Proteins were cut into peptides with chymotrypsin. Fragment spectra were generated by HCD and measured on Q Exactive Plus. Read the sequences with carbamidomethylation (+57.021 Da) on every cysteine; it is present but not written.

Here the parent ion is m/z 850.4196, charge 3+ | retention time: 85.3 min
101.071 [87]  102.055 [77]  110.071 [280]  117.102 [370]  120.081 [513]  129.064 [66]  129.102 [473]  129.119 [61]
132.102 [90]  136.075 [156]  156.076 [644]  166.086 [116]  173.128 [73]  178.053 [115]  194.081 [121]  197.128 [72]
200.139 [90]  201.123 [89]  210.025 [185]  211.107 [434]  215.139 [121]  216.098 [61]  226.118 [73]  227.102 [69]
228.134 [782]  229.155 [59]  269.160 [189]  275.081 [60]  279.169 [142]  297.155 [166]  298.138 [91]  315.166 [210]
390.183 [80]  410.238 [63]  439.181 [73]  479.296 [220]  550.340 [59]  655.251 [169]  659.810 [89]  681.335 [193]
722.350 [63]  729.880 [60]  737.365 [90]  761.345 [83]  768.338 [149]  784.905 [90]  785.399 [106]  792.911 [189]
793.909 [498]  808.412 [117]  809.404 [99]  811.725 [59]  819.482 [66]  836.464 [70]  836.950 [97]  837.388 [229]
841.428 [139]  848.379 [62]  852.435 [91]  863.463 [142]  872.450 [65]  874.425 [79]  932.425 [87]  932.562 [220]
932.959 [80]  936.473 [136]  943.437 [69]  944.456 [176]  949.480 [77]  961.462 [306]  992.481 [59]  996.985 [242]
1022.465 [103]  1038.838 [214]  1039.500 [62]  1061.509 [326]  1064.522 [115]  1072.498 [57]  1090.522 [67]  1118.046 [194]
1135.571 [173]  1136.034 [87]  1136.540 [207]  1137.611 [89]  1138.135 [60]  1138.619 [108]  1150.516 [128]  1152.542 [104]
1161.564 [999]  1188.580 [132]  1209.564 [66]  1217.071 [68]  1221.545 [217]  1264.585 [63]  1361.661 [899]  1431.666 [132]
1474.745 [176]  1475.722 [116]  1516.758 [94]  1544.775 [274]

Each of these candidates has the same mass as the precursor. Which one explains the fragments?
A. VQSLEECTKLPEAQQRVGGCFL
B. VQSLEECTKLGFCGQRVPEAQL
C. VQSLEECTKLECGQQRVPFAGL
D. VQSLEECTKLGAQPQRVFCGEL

Select A (VQSLEECTKLPEAQQRVGGCFL).

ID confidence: confident, 99%
Peaks accounted for:
101.071 imm(Q)
102.055 imm(E)
120.081 imm(F)
132.102 y1
173.128 SL-CO internal
200.139 a2
201.123 SL internal
211.107 b2-NH3
216.098 QS internal
227.102 PE internal
228.134 b2
275.081 GGC internal
279.169 y2
297.155 b3-H2O
298.138 b3-NH3
315.166 b3
390.183 CTK internal
410.238 b4-H2O
681.335 y12++
792.911 y14-H2O++
808.412 y7
852.435 y15++
936.473 y8
949.480 b16++
996.985 y17++
1061.509 y18++
1064.522 y9
1118.046 y19++
1135.571 y10
1136.034 b20++
1136.540 b20++ isotope
1152.542 y20-H2O++
1161.564 y20++
1188.580 b10
1209.564 b21++
1217.071 y21-NH3++
1361.661 y12
1474.745 y13